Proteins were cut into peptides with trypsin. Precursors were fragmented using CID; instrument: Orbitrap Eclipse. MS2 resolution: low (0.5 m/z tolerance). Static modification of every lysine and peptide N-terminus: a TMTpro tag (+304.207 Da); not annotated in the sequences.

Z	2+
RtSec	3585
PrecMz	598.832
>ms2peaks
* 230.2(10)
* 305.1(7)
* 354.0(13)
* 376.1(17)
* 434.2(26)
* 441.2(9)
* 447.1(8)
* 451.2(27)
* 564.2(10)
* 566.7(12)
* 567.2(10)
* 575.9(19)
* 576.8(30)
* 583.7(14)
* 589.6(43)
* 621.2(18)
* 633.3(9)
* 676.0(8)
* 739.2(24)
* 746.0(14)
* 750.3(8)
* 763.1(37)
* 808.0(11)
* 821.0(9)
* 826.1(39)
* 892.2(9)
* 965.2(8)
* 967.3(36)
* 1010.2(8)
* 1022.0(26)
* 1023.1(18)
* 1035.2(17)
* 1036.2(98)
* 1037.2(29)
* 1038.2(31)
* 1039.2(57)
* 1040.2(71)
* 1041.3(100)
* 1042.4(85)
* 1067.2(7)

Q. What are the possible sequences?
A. ESAFSPVR
P(correct): 0.98

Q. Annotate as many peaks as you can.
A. 676.0 y6 | 763.1 y7 | 434.2 b1 | 739.2 b4 | 826.1 b5 | 354.0 y3-17 | 564.2 a3 | 589.6 parent-18^2

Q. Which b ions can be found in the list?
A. b1, b4 and b5.